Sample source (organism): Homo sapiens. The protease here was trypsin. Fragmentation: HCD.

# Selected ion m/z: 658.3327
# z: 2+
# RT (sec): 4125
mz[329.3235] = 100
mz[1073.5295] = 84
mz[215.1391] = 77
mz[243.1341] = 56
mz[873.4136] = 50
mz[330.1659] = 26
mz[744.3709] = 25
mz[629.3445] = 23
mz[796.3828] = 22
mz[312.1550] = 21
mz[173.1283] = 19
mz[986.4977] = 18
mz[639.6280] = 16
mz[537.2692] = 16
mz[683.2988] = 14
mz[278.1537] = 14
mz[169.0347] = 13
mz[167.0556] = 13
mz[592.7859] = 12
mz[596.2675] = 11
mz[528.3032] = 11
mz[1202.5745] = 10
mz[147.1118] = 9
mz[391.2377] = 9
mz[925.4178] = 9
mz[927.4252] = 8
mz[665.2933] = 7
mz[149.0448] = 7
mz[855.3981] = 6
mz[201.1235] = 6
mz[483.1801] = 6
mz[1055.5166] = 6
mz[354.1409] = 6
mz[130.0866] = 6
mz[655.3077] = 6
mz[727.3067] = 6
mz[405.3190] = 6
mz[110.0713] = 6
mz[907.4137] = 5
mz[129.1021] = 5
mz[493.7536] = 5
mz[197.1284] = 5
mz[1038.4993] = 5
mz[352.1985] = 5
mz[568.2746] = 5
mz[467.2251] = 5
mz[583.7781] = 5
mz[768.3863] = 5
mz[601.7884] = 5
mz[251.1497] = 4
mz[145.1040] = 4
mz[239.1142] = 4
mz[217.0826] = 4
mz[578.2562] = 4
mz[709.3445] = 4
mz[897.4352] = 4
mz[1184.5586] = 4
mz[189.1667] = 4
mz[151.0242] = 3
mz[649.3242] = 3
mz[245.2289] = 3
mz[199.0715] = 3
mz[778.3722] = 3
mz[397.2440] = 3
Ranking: {"LESLEDTHIMK": "99%"}
Monoisotopic mass: 1314.6490 Da | Error: +1.4 ppm | Explained intensity: 66% | Backbone bonds with an ion: 9 of 10 | Measured neutral mass: 1314.651 Da
Peak labels: {"110.0713": "immonium H", "129.1021": "y1-H2O+", "130.0866": "y1-NH3+", "147.1118": "y1+", "173.1283": "internal-SL-CO", "199.0715": "internal-ES-H2O", "201.1235": "internal-SL", "215.1391": "a2+", "217.0826": "internal-ES", "239.1142": "internal-TH", "243.1341": "b2+", "251.1497": "internal-HI", "278.1537": "y2+", "312.1550": "b3-H2O+", "330.1659": "b3+", "352.1985": "internal-THI", "354.1409": "internal-DTH", "391.2377": "y3+", "467.2251": "internal-DTHI", "483.1801": "internal-EDTH", "493.7536": "y8++", "537.2692": "y9++", "592.7859": "y10-H2O++", "601.7884": "y10++", "629.3445": "y5+", "649.3242": "precursor-H2O++", "744.3709": "y6+", "855.3981": "y7-H2O+", "873.4136": "y7+", "897.4352": "a8+", "907.4137": "b8-H2O+", "925.4178": "b8+", "986.4977": "y8+", "1055.5166": "y9-H2O+", "1073.5295": "y9+", "1184.5586": "y10-H2O+", "1202.5745": "y10+"}